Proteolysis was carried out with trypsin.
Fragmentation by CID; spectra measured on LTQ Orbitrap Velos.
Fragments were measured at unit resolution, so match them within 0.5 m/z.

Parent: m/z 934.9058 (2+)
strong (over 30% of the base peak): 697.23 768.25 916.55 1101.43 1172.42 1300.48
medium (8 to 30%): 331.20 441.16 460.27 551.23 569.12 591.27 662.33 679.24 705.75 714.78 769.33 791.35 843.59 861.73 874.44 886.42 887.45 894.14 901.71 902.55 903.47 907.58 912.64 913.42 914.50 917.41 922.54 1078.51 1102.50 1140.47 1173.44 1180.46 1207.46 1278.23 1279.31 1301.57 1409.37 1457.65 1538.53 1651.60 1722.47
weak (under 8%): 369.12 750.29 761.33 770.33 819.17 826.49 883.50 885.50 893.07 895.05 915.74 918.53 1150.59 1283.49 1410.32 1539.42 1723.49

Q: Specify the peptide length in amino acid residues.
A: It contains 16 residues.

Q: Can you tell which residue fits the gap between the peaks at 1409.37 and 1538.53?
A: Observed difference: 129.16. Matching residue: glutamate (E). Residue mass: 129.04.

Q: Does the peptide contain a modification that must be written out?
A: Yes; cyclisation to pyroglutamate on the N-terminus and oxidation on M9.

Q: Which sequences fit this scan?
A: (-17.03)-QAEEQQAYM(+15.99)EAMELAK [0.99]

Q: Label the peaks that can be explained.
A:
m/z 331.20: y3
m/z 460.27: y4
m/z 591.27: y5
m/z 662.33: y6
m/z 791.35: y7
m/z 1101.43: y9
m/z 1172.42: y10
m/z 1300.48: y11
m/z 714.78: y12^2
m/z 441.16: b4
m/z 569.12: b5
m/z 697.23: b6
m/z 768.25: b7
m/z 1207.46: b10
m/z 1409.37: b12
m/z 1538.53: b13
m/z 1651.60: b14
m/z 1283.49: y11-17
m/z 679.24: b6-18
m/z 750.29: b7-18
m/z 551.23: b5-18 or y9^2
m/z 769.33: b7 M+1
m/z 1102.50: y9 M+1
m/z 1173.44: y10 M+1
m/z 1301.57: y11 M+1
m/z 1410.32: b12 M+1
m/z 1539.42: b13 M+1

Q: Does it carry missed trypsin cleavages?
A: It has none.

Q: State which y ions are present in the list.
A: y3, y4, y5, y6, y7, y9, y10, y11 and y12.

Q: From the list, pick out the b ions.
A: b4, b5, b6, b7, b10, b12, b13 and b14.